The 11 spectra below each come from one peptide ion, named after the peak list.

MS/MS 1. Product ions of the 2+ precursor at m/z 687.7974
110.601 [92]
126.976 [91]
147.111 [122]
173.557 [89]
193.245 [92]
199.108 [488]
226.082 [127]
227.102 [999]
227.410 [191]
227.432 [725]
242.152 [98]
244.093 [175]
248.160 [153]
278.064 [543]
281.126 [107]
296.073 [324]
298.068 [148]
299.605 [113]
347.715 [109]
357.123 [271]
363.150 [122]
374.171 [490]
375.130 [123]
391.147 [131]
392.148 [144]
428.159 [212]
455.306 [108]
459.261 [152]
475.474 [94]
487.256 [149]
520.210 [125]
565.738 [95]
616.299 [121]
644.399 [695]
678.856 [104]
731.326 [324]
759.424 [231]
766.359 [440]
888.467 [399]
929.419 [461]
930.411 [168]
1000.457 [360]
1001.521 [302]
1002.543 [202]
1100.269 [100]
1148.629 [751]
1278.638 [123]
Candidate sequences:
  ENMAYTVEC(mmts)LR [90%]
Calculated mass: 1373.5778 Da; Error: +1.8 ppm; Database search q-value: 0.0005; Species: Homo sapiens
Fragment matches: {"y6+": 766.36, "y7+": 929.42, "y8+": 1000.46, "b2+": 244.09, "b3+": 375.13, "b2-H2O+": 226.08, "b3-H2O+": 357.12, "b4-H2O+": 428.16}

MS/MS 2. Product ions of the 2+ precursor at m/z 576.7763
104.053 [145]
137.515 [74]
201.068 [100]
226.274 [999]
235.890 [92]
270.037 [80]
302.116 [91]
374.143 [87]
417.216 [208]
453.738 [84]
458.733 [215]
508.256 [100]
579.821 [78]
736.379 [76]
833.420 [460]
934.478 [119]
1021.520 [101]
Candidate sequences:
  MSTPVEVLC(mmts)K [99%]
Calculated mass: 1151.5389 Da; Error: -0.7 ppm; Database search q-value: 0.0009
Fragment matches: {"y4+": 508.26, "y6+": 736.38, "y7+": 833.42, "y7++": 417.22, "y8+": 934.48, "y9+": 1021.52, "y8-H2O++": 458.73, "b2-H2O+": 201.07, "b3-H2O+": 302.12, "imm(M)": 104.05}

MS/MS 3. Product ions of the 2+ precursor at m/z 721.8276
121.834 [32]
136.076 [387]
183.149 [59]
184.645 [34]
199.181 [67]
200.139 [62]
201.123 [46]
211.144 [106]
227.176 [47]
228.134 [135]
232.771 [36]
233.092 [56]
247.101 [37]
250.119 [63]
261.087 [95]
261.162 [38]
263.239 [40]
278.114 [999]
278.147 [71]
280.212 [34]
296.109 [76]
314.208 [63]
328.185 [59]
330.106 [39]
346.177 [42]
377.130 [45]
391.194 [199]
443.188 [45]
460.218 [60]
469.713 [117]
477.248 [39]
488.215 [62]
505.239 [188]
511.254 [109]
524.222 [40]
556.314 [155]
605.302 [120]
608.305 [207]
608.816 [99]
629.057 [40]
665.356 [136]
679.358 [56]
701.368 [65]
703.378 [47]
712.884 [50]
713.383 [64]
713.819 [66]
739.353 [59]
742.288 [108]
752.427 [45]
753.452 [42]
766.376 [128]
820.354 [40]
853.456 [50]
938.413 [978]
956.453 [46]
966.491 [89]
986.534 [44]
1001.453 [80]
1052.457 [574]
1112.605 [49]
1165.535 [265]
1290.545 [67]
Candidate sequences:
  YNINPVSMDIC(mmts)K [99%]
Calculated mass: 1441.6404 Da; Error: +0.2 ppm; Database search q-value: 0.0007; Species: Homo sapiens
Fragment matches: {"y2+": 296.11, "y4+": 524.22, "y6+": 742.29, "y8+": 938.41, "y8++": 469.71, "y9+": 1052.46, "y10+": 1165.54, "b2+": 278.11, "b3+": 391.19, "b4+": 505.24, "b6+": 701.37, "b2-NH3+": 261.09, "b4-NH3+": 488.22, "a2+": 250.12, "a4+": 477.25, "int(NI-CO)": 200.14, "int(NI)": 228.13, "imm(Y)": 136.08}

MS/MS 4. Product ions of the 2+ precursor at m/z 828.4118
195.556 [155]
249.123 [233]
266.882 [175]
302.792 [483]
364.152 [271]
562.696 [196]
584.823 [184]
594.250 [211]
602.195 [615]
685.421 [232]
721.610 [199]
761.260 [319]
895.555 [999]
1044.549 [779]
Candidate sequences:
  TFDTFC(mmts)PLGPALVTK [90%]
Calculated mass: 1654.8099 Da; Error: -0.5 ppm; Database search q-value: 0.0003
Fragment matches: {"y7+": 685.42, "y9+": 895.56, "y10+": 1044.55, "b2+": 249.12, "b3+": 364.15, "b6+": 761.26, "b5-H2O+": 594.25}

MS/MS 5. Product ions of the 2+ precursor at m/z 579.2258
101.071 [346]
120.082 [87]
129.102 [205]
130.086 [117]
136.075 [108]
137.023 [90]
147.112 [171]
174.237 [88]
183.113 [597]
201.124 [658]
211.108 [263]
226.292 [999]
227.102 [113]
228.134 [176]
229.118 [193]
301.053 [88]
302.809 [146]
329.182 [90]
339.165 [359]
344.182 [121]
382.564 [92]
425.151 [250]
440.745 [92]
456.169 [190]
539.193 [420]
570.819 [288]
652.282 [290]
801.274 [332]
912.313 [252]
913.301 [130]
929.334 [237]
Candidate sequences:
  EVQC(mmts)INC(mmts)EK [99%]
Calculated mass: 1156.4385 Da; Error: -1.3 ppm; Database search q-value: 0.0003; Species: Homo sapiens
Fragment matches: {"y1+": 147.11, "y3+": 425.15, "y4+": 539.19, "y5+": 652.28, "y6+": 801.27, "y7+": 929.33, "b2+": 229.12, "y1-H2O+": 129.10, "y1-NH3+": 130.09, "y7-NH3+": 912.31, "y7-H2O++": 456.17, "b2-H2O+": 211.11, "b3-H2O+": 339.17, "a2+": 201.12, "a3+": 329.18, "int(VQ)": 228.13, "imm(Q)": 101.07}

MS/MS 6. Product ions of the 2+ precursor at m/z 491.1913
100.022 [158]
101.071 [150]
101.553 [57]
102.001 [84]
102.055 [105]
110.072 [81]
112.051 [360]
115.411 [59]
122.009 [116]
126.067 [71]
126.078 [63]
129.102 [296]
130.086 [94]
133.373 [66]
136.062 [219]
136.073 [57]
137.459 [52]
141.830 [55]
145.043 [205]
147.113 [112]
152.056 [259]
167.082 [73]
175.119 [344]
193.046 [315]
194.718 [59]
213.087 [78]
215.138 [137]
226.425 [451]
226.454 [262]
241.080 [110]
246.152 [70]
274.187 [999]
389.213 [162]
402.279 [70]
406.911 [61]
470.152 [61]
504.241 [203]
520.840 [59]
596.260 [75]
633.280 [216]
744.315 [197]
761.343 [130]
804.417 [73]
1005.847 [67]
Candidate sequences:
  AC(mmts)QEDDVR [99%]
Calculated mass: 980.3692 Da; Error: -1.1 ppm; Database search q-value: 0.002; Species: Homo sapiens
Fragment matches: {"y1+": 175.12, "y2+": 274.19, "y3+": 389.21, "y4+": 504.24, "y5+": 633.28, "y6+": 761.34, "y6-NH3+": 744.32, "a2+": 193.05, "imm(Q)": 101.07, "imm(E)": 102.06}

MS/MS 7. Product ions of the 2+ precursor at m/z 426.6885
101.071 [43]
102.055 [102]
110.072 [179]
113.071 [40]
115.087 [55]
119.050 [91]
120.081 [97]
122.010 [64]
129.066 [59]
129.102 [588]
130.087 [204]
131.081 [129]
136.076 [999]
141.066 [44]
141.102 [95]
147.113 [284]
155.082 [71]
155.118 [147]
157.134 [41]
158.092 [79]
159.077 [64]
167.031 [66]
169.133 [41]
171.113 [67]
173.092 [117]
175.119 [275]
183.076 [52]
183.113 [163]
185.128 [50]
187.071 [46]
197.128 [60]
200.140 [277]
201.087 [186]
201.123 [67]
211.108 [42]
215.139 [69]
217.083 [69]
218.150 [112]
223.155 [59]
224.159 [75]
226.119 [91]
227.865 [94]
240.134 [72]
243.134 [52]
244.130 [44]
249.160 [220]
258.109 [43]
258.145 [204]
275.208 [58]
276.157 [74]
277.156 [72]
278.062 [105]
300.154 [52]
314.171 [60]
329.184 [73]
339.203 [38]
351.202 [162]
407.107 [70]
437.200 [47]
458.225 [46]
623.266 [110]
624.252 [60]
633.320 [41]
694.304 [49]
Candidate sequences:
  ASAGEC(mmts)LR [90%]
Calculated mass: 851.3630 Da; Error: -0.6 ppm; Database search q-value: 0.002; Species: Homo sapiens
Fragment matches: {"y1+": 175.12, "y3+": 437.20, "y5+": 623.27, "y6+": 694.30, "b2+": 159.08, "y1-NH3+": 158.09, "b2-H2O+": 141.07, "a2+": 131.08, "imm(E)": 102.06}

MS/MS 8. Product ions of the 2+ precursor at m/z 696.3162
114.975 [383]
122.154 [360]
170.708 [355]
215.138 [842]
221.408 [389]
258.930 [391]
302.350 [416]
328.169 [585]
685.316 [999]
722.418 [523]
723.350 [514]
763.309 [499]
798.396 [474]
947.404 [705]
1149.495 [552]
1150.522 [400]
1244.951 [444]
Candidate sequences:
  EITTC(mmts)LPDYYK [90%]
Calculated mass: 1390.6149 Da; Error: +2.1 ppm; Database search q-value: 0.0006; Species: Homo sapiens
Fragment matches: {"y5+": 685.32, "y6+": 798.40, "y7+": 947.40, "y9+": 1149.50, "a2+": 215.14}

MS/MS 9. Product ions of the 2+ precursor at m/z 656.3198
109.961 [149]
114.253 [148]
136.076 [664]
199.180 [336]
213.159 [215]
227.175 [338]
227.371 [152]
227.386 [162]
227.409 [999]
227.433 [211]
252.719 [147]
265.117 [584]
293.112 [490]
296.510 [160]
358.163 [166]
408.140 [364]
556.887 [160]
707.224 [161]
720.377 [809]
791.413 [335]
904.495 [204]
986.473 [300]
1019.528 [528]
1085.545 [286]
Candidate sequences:
  YEDLAPC(mmts)ITLK [90%]
Calculated mass: 1310.6250 Da; Error: +0.0 ppm; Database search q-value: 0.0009; Species: Homo sapiens
Fragment matches: {"y6+": 720.38, "y7+": 791.41, "y8+": 904.50, "y9+": 1019.53, "b2+": 293.11, "b3+": 408.14, "a2+": 265.12, "int(EDL)": 358.16, "imm(Y)": 136.08}

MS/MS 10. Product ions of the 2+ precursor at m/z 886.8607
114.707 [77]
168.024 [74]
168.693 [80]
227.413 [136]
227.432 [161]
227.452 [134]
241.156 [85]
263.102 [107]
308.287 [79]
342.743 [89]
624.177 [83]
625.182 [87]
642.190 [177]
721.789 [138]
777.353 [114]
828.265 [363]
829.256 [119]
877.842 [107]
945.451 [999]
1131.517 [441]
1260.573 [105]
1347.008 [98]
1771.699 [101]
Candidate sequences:
  DFC(mmts)TEWPAALDSDEK [90%]
Calculated mass: 1771.7069 Da; Error: -0.1 ppm; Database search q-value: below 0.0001; Species: Homo sapiens
Fragment matches: {"y7+": 777.35, "y9+": 945.45, "y10+": 1131.52, "y11+": 1260.57, "b2+": 263.10, "b5+": 642.19, "b6+": 828.27, "b5-H2O+": 624.18, "prec-H2O++": 877.84}

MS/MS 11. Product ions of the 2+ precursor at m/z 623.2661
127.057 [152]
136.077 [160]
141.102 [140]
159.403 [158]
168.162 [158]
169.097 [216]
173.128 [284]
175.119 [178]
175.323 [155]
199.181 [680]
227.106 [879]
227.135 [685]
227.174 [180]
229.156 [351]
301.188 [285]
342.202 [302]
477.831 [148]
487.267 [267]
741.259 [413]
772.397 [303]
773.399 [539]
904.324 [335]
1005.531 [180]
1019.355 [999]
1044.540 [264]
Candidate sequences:
  ILDYSC(mmts)SQDR [90%]
Calculated mass: 1244.5166 Da; Error: +0.9 ppm; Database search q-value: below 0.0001
Fragment matches: {"y1+": 175.12, "y6+": 741.26, "y7+": 904.32, "y8+": 1019.36, "b2+": 227.17, "b3+": 342.20, "a2+": 199.18, "imm(Y)": 136.08}

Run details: Sample origin: Homo sapiens. Sample conditions: strain: HEK293T; material: whole-cell lysate; extract: none (whole-cell digest); pool: Control-PEROXO and HA-PEROXO cells combined, high pH fractionated. Peptides were produced with trypsin as the protease. Acquisition was done on Q Exactive HF-X.